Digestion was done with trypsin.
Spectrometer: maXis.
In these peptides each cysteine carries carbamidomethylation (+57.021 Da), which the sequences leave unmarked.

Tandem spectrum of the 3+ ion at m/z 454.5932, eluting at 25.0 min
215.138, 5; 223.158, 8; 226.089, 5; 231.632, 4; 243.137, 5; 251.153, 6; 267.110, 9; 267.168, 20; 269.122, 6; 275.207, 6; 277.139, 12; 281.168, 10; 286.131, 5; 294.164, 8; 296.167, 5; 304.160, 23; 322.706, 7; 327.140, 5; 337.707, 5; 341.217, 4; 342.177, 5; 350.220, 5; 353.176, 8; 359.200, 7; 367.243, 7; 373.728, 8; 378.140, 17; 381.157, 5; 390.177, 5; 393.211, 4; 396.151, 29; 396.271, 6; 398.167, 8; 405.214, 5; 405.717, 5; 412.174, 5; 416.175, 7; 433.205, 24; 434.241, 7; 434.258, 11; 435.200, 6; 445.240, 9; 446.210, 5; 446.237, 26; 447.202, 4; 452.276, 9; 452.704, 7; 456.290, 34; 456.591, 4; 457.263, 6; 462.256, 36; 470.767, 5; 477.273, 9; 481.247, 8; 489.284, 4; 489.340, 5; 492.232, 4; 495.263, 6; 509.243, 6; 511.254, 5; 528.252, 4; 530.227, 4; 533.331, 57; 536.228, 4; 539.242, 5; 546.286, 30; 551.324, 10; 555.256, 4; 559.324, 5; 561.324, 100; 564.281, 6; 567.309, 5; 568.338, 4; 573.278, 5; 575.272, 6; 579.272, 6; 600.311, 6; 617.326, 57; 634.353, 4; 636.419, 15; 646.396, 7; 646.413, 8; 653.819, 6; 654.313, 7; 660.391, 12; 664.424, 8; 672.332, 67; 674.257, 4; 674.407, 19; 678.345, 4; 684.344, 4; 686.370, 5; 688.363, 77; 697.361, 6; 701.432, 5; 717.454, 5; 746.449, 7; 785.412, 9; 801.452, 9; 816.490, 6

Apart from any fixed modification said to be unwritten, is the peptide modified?
Negative.

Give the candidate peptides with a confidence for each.
HRPAVIAALEER (0.99)

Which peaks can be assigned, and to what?
304.16: y2, 433.21: y3, 546.29: y4, 617.33: y5, 688.36: y6, 801.45: y7, 294.16: b2, 462.26: b4, 231.63: b4^2, 561.32: b5, 281.17: b5^2, 674.41: b6, 337.71: b6^2, 816.49: b8, 416.18: y3-NH3, 477.27: y9-H2O^2, 277.14: b2-NH3, 456.29: b9-H2O^2, 434.26: a4, 533.33: a5, 646.41: a6

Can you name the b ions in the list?
b2, b4, b5, b6 and b8.

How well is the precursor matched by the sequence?
Calc. m/z 454.5931, error +0.2 ppm.

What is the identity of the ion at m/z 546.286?
m/z 546.286 corresponds to y4, i.e. the last 4 residues (LEER), charge 1+.